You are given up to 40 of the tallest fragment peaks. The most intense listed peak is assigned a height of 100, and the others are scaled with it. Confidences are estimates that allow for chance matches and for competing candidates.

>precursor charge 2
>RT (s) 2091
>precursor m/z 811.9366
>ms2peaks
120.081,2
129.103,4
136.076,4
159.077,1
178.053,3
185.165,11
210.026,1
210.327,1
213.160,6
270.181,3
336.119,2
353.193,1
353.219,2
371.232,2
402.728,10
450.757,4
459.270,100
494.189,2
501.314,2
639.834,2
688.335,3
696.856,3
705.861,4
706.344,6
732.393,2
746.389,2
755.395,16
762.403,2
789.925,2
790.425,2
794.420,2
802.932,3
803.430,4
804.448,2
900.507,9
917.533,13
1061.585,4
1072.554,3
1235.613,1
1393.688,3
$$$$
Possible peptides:
1) VLGTYGDPYRRNVL (99%)
Modified residues: none
Elemental formula: C73H115N21O21
Theoretical neutral mass: 1621.8576 Da
Error: +0.6 ppm
Share of listed intensity explained: 78%
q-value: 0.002
Measured neutral mass: 1621.859 Da
Peptide ends: one end was not made by the enzyme
Order not fixed by the main ion series: Y5-D7, P8-R10
Peak annotations: [(136.08, "Y immonium"), (159.08, "int(GT)"), (185.17, "a_2+"), (213.16, "b_2+"), (270.18, "b_3+"), (336.12, "int(YGD)"), (353.22, "b_4-H2O+"), (371.23, "b_4+"), (450.76, "y_7-NH3++"), (459.27, "y_7++"), (501.31, "y_4+"), (639.83, "b_11++"), (688.34, "b_7-H2O+"), (696.86, "b_12++"), (705.86, "y_12++"), (706.34, "b_7+"), (746.39, "b_13++"), (762.40, "y_13++"), (802.93, "p-H2O++"), (803.43, "p-NH3++"), (900.51, "y_7-NH3+"), (917.53, "y_7+"), (1072.55, "y_9-NH3+"), (1235.61, "y_10-NH3+"), (1393.69, "y_12-NH3+")]

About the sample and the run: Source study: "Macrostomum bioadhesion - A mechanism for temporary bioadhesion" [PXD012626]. Organism(s): Macrostomum lignano. Footprint, tail tissue or PNA pull-down proteins reduced (DTT), alkylated (iodoacetamide), digested with trypsin, chymotrypsin, V8, LysC or LysN, ZipTip C18 cleanup; nano-HPLC C18 column coupled to Q Exactive. Conditions of this sample: strain: DV1; material: tail tissue; extract: deglycosylated. Cleavage enzyme: Lys-N. Spectra from Q Exactive, fragmentation method HCD.